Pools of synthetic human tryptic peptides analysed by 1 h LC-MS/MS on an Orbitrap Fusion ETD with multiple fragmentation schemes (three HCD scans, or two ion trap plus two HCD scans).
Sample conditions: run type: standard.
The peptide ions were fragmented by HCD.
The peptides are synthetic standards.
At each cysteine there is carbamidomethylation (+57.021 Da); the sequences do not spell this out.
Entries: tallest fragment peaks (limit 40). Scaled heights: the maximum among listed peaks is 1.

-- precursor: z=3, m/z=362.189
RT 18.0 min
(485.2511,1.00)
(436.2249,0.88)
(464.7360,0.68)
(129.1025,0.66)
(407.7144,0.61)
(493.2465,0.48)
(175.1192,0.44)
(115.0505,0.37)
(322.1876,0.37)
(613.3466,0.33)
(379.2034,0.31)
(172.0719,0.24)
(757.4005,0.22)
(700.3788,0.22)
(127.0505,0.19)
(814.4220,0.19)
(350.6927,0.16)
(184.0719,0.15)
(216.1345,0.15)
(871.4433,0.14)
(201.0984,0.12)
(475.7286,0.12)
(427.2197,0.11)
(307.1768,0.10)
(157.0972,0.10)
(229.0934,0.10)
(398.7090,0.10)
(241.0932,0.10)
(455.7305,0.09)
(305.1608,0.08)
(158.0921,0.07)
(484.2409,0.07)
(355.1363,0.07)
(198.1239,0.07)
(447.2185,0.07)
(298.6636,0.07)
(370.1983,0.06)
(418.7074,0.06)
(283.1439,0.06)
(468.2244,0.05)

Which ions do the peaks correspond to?
y1 = 175.1192, y2 = 322.1876, y3 = 485.2511, y4 = 613.3466, y4 2+ = 307.1768, y5 = 700.3788, y5 2+ = 350.6927, y6 = 757.4005, y6 2+ = 379.2034, y7 = 814.4220, y7 2+ = 407.7144, y8 = 871.4433, y8 2+ = 436.2249, y9 2+ = 464.7360, y10 2+ = 493.2465, b2 = 157.0972, y1-NH3 = 158.0921, y2-NH3 = 305.1608, y3-NH3 = 468.2244, y4-NH3 2+ = 298.6636, y6-H2O 2+ = 370.1983, y7-H2O 2+ = 398.7090, y8-H2O 2+ = 427.2197, y10-H2O 2+ = 484.2409, a2 = 129.1025, internal GG = 115.0505, internal GGG = 172.0719, internal SK-H2O = 198.1239, internal SK = 216.1345, internal GGGG = 229.0934

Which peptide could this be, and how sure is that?
VGGGGGSKYFR - 0.99

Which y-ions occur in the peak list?
y1, y2, y3, y4, y5, y6, y7, y8, y9 and y10.

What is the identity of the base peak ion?
mz=485.2511; ion=y3; description=the last 3 residues (YFR), charge 1+

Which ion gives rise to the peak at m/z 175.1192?
m/z 175.1192 is labelled y1, which refers to the last residue (R), charge 1+.

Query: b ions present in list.
b2.